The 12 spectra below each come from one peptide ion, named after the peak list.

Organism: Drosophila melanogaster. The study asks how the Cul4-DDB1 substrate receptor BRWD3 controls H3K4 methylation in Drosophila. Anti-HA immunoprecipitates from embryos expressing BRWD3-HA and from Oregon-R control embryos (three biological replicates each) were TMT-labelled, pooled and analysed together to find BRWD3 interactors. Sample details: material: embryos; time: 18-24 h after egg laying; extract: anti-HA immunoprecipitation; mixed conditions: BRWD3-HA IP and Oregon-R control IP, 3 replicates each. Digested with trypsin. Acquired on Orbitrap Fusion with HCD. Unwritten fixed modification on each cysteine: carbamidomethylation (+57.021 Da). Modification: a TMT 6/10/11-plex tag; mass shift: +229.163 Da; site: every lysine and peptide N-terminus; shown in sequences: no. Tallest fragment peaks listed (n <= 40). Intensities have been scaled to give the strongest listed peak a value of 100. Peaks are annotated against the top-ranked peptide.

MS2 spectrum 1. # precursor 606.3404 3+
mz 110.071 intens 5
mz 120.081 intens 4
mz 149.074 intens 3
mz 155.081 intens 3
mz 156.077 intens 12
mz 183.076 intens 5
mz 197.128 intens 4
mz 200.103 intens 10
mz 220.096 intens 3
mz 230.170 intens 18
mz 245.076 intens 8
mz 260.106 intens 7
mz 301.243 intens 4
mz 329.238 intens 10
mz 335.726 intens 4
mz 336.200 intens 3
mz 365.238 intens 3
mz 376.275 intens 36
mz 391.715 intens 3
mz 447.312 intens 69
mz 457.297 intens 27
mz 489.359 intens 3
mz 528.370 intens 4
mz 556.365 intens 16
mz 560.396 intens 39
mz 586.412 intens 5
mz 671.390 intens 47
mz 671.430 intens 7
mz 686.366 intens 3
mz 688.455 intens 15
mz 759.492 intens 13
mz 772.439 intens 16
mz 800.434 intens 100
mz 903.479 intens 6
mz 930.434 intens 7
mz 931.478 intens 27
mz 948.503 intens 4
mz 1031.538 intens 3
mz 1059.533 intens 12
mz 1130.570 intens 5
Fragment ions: 376.28 -> y1 +K, 489.36 -> y2 +L, 586.41 -> y3 +P, 457.30 -> b2 +NI, 686.37 -> b4 +ND, 930.43 -> b6 +ED, 230.17 -> intact tag
Candidate: NINDEDLTSPLK
How sure: 0.90
Elemental formula: C73[13C]8H135N17[15N]2O27
Taxon: Drosophila melanogaster
Neutral mass: 1815.999 Da

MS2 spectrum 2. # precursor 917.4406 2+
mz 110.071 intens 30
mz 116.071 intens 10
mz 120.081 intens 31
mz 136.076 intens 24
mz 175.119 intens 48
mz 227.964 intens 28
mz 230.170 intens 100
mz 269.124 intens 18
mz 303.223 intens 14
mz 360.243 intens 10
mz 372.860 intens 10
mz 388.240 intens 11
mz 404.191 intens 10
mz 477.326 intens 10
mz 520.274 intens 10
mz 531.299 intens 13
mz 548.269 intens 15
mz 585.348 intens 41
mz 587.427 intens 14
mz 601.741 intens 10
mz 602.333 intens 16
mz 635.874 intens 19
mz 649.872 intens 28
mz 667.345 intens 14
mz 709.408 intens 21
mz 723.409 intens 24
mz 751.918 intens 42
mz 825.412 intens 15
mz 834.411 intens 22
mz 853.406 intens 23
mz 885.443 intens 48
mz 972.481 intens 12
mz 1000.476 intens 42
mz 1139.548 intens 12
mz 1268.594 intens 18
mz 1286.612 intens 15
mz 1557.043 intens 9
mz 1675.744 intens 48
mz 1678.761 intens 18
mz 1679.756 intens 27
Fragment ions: 175.12 -> y1 +R, 834.41 -> y7, 1139.55 -> y10 +GTF, 1286.61 -> y11 +F, 388.24 -> b2 +TG, 548.27 -> b3 +C, 853.41 -> b6 +FGT, 1000.48 -> b7 +F, 1268.59 -> b10 +PGN, 303.22 -> a1, 360.24 -> a2, 520.27 -> a3, 825.41 -> a6, 972.48 -> a7, 269.12 -> int(PGN), 120.08 -> imm. F, 136.08 -> imm. Y, 230.17 -> intact tag
Candidate: TGCFGTFPGNYVER
How sure: 0.99
Elemental formula: C79[13C]4H121N20[15N]O24S
Neutral mass: 1832.867 Da

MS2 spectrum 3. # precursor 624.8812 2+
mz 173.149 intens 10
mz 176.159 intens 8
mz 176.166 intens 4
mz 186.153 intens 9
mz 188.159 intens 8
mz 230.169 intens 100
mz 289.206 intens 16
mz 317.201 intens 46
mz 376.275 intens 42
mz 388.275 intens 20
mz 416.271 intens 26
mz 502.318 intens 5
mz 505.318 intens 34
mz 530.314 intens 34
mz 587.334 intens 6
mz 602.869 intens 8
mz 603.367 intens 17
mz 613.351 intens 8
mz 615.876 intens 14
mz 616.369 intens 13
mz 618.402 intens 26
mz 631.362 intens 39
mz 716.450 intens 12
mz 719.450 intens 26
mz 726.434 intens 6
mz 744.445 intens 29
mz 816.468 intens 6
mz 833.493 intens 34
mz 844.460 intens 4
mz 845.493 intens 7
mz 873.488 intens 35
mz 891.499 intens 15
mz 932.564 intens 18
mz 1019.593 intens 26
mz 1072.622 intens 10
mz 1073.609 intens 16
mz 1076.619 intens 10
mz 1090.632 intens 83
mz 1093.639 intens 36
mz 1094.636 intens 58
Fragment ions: 376.28 -> y1 +K, 505.32 -> y2 +E, 618.40 -> y3 +L, 719.45 -> y4 +T, 833.49 -> y5 +N, 932.56 -> y6 +V, 317.20 -> b1 +S, 416.27 -> b2 +V, 530.31 -> b3 +N, 631.36 -> b4 +T, 744.45 -> b5 +L, 873.49 -> b6 +E, 816.47 -> y5-NH3, 613.35 -> b4-H2O, 726.43 -> b5-H2O, 289.21 -> a1, 388.28 -> a2, 502.32 -> a3, 603.37 -> a4, 716.45 -> a5, 845.49 -> a6, 615.88 -> prec-H2O++, 616.37 -> prec-NH3++, 230.17 -> intact tag
Candidate: SVNTLEK
How sure: 0.99
Elemental formula: C49[13C]8H99N11[15N]2O17
Taxon: Drosophila melanogaster
Neutral mass: 1247.748 Da

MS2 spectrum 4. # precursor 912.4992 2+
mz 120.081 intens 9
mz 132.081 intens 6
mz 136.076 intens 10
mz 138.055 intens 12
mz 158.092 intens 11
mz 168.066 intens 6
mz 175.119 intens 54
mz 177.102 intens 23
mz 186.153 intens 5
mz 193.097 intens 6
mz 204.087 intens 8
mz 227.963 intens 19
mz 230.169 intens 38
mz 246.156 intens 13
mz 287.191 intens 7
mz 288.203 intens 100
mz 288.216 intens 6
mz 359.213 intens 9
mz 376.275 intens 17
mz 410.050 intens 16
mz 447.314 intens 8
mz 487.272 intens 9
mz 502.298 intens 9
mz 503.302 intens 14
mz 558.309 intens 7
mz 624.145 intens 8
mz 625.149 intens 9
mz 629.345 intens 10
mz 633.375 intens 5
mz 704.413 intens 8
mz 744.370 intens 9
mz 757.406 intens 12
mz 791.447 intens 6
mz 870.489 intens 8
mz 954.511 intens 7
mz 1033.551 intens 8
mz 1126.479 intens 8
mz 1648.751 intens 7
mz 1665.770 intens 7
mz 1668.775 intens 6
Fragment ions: 376.28 -> y1 +K, 447.31 -> y2 +A, 633.38 -> y4 +GE, 704.41 -> y5 +A, 791.45 -> y6 +S, 954.51 -> y7 +Y, 359.21 -> b1 +E, 487.27 -> b2 +Q, 558.31 -> b3 +A, 629.35 -> b4 +A, 757.41 -> b5 +Q, 870.49 -> b6 +L, 1033.55 -> b7 +Y, 136.08 -> imm. Y, 230.17 -> intact tag
Candidate: EQAAQLYSAGEAK
How sure: 0.99
Elemental formula: C74[13C]8H132N18[15N]2O26
Taxon: Drosophila melanogaster
Neutral mass: 1822.984 Da

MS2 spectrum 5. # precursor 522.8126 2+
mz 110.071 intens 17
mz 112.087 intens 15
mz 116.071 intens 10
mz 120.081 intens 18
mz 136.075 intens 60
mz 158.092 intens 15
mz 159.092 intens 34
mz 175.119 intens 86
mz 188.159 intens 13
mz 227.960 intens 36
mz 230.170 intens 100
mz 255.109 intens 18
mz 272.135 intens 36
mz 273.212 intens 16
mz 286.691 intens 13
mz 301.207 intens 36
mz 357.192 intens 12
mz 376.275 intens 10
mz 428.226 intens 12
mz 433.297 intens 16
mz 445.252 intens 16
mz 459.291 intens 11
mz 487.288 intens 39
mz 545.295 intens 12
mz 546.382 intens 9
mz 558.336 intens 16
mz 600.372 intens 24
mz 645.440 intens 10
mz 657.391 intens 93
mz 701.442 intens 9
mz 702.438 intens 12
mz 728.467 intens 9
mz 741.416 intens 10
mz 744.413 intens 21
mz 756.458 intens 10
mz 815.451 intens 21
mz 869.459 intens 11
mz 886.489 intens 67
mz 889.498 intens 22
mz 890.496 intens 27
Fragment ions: 175.12 -> y1 +R, 445.25 -> y4 +GVN, 558.34 -> y5 +L, 744.41 -> y6 +W, 301.21 -> b1 +A, 487.29 -> b2 +W, 600.37 -> b3 +L, 657.39 -> b4 +G, 756.46 -> b5 +V, 158.09 -> y1-NH3, 272.14 -> y2-NH3, 428.23 -> y4-NH3, 273.21 -> a1, 459.29 -> a2, 728.47 -> a5, 357.19 -> int(WLG), 112.09 -> imm. R-NH3, 159.09 -> imm. W, 230.17 -> intact tag
Candidate: AWLGVNR
How sure: 0.99
Elemental formula: C45[13C]4H78N13[15N]O11
Taxon: Drosophila melanogaster
Neutral mass: 1043.611 Da

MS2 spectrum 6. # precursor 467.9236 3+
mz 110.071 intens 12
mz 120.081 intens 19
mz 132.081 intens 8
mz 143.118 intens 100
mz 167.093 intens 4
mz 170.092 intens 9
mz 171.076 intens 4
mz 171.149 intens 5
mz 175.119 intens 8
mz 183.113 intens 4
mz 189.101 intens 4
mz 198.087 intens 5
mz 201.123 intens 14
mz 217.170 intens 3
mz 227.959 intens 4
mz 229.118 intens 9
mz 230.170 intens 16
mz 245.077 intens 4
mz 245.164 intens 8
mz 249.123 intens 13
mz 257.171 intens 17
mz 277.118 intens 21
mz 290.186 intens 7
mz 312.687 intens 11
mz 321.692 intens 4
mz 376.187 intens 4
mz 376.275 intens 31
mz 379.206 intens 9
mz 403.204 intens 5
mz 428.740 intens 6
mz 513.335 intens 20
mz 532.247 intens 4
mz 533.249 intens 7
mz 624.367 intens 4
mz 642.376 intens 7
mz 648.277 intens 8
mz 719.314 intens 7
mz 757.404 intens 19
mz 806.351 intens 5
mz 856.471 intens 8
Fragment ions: 175.12 -> y1 +R, 757.40 -> b6, 856.47 -> b7 +V, 230.17 -> intact tag
Candidate: SPTGGQVEELR
How sure: 0.90
Elemental formula: C56[13C]4H101N16[15N]O21
Neutral mass: 1400.749 Da

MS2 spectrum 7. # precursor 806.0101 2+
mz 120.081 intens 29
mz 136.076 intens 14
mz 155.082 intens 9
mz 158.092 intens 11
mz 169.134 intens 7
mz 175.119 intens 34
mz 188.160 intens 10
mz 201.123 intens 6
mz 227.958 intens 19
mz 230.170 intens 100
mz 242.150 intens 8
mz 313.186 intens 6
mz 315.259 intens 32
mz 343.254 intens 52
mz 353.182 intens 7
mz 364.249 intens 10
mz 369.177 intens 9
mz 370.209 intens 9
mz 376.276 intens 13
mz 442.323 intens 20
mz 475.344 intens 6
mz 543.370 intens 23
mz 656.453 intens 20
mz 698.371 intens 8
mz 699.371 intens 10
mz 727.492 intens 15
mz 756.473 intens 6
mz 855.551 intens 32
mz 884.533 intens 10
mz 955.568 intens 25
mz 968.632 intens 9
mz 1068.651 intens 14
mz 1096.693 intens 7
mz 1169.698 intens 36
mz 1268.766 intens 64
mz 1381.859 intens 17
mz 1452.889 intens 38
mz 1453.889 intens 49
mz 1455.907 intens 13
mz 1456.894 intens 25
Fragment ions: 175.12 -> y1 +R, 756.47 -> y6, 884.53 -> y7 +Q, 955.57 -> y8 +A, 1068.65 -> y9 +I, 1169.70 -> y10 +T, 1268.77 -> y11 +V, 343.25 -> b1 +I, 442.32 -> b2 +V, 543.37 -> b3 +T, 656.45 -> b4 +I, 727.49 -> b5 +A, 855.55 -> b6 +Q, 968.63 -> b7 +L, 1096.69 -> b8 +Q, 158.09 -> y1-NH3, 315.26 -> a1, 201.12 -> int(VT), 242.15 -> int(QL), 313.19 -> int(IAQ), 370.21 -> int(QLQ), 230.17 -> intact tag
Candidate: IVTIAQLQQLVR
How sure: 0.99
Elemental formula: C70[13C]4H132N19[15N]O19
Taxon: Drosophila melanogaster
Neutral mass: 1610.006 Da

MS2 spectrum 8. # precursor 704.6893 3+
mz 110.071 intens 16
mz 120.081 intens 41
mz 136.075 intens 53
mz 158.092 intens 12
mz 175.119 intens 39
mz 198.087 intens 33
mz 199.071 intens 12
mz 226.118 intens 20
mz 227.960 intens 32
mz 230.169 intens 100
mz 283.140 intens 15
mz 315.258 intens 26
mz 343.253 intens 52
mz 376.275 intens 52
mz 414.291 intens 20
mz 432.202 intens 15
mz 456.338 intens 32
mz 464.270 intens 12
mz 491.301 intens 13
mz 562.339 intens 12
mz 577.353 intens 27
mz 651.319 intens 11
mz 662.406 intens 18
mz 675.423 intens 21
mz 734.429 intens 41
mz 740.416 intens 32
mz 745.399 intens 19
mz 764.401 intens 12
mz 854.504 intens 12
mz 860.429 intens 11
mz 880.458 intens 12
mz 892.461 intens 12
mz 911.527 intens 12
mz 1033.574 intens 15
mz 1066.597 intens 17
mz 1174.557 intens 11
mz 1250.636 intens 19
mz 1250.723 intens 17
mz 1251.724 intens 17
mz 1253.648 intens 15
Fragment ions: 175.12 -> y1 +R, 432.20 -> y3 +PC, 745.40 -> y6 +SLL, 860.43 -> y7 +D, 414.29 -> b2 +AL, 662.41 -> b4 +FT, 158.09 -> y1-NH3, 120.08 -> imm. F, 136.08 -> imm. Y, 230.17 -> intact tag
Candidate: ALFTYNPSEDSLLPCR
How sure: 0.85
Elemental formula: C91[13C]4H147N22[15N]O29S
Neutral mass: 2111.046 Da

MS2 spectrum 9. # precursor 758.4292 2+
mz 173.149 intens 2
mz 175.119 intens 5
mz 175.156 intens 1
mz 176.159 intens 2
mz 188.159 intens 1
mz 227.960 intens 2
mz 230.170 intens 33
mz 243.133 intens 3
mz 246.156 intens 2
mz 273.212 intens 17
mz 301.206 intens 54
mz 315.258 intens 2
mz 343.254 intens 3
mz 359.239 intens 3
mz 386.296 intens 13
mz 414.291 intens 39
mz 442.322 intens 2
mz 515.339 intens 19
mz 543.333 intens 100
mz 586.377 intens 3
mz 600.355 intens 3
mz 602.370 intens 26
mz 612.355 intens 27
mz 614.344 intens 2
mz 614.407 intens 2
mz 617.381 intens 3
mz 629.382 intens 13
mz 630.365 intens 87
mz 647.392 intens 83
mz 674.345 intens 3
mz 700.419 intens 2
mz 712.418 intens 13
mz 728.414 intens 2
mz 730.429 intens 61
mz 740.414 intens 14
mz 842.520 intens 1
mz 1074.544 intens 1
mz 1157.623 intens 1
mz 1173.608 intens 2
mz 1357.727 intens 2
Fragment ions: 175.12 -> y1 +R, 246.16 -> y2 +A, 359.24 -> y3 +L, 674.35 -> y6 +EAD, 1074.54 -> y10, 1173.61 -> y11 +V, 343.25 -> b1 +L, 442.32 -> b2 +V, 614.41 -> b4 +TA, 842.52 -> b6 +ID, 1157.62 -> b9 +EAD, 315.26 -> a1, 230.17 -> intact tag
Candidate: LVTAIDEADLAR
How sure: 0.90
Elemental formula: C63[13C]4H115N16[15N]O22
Taxon: Drosophila melanogaster
Neutral mass: 1514.844 Da

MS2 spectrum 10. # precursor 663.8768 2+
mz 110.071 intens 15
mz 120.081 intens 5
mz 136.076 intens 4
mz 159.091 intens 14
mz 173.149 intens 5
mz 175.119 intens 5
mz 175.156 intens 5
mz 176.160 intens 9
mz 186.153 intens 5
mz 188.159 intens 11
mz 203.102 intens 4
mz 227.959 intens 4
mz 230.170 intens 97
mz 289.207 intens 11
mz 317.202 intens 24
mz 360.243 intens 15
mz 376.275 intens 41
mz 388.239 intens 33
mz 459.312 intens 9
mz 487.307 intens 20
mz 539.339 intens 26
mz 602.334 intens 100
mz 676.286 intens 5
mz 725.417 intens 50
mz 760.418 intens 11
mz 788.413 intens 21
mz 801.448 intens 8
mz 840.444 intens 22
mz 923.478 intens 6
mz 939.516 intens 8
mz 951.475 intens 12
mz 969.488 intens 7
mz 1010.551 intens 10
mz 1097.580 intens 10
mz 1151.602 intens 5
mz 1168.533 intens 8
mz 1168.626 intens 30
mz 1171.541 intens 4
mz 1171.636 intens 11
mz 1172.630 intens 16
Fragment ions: 376.28 -> y1 +K, 539.34 -> y2 +Y, 725.42 -> y3 +W, 840.44 -> y4 +D, 939.52 -> y5 +V, 1010.55 -> y6 +A, 317.20 -> b1 +S, 388.24 -> b2 +A, 487.31 -> b3 +V, 602.33 -> b4 +D, 788.41 -> b5 +W, 951.48 -> b6 +Y, 289.21 -> a1, 360.24 -> a2, 459.31 -> a3, 760.42 -> a5, 923.48 -> a6, 136.08 -> imm. Y, 159.09 -> imm. W, 230.17 -> intact tag
Candidate: SAVDWYK
How sure: 0.99
Elemental formula: C57[13C]8H97N11[15N]2O16
Taxon: Drosophila melanogaster
Neutral mass: 1325.739 Da

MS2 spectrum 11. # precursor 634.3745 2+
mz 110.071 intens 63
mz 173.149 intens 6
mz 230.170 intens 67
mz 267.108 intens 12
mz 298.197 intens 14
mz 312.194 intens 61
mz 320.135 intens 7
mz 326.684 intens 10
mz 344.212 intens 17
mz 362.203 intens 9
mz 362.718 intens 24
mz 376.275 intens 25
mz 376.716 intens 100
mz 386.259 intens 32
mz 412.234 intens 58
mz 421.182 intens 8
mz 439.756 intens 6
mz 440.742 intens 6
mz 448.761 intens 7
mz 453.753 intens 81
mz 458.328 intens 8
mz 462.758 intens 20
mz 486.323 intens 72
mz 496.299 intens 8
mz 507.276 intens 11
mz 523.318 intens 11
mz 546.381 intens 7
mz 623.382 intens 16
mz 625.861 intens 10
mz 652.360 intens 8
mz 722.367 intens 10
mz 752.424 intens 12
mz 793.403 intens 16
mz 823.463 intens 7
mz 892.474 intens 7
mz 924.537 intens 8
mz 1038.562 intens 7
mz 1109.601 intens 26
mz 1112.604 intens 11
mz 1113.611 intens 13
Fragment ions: 376.28 -> y1 +K, 546.38 -> y3 +AV, 924.54 -> y6 +YQS, 344.21 -> b1 +N, 507.28 -> b2 +Y, 722.37 -> b4 +QS, 793.40 -> b5 +A, 892.47 -> b6 +V, 625.86 -> prec-NH3++, 230.17 -> intact tag
Candidate: NYQSAVK
How sure: 0.90
Elemental formula: C51[13C]8H96N12[15N]2O16
Taxon: Drosophila melanogaster
Neutral mass: 1266.734 Da

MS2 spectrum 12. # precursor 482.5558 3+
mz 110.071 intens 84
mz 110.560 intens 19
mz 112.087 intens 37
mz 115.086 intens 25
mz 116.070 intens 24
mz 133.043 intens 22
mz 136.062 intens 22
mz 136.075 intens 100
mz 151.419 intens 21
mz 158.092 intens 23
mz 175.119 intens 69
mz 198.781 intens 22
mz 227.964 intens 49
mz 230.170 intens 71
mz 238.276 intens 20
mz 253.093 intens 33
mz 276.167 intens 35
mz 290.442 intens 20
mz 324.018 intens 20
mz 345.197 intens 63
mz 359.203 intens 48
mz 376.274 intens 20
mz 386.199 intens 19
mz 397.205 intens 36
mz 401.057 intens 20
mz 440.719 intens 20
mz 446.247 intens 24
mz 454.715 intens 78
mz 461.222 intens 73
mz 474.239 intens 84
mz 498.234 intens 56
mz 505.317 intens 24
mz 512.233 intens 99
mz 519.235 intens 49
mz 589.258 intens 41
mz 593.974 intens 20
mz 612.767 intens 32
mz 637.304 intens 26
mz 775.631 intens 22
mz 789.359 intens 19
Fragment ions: 175.12 -> y1 +R, 276.17 -> y2 +T, 345.20 -> b1 +D, 474.24 -> b2 +E, 637.30 -> b3 +Y, 397.21 -> b4++ +R, 454.72 -> b5++ +D, 512.23 -> b6++ +D, 158.09 -> y1-NH3, 359.20 -> y3-CH4SO, 589.26 -> y5-CH4SO, 446.25 -> a2, 461.22 -> prec-CH4SO+++, 112.09 -> imm. R-NH3, 136.08 -> imm. Y, 230.17 -> intact tag
Candidate: DEYRDDM[Oxidation]TR
How sure: 0.99
Elemental formula: C55[13C]4H93N16[15N]O23S
Taxon: Drosophila melanogaster
Neutral mass: 1444.646 Da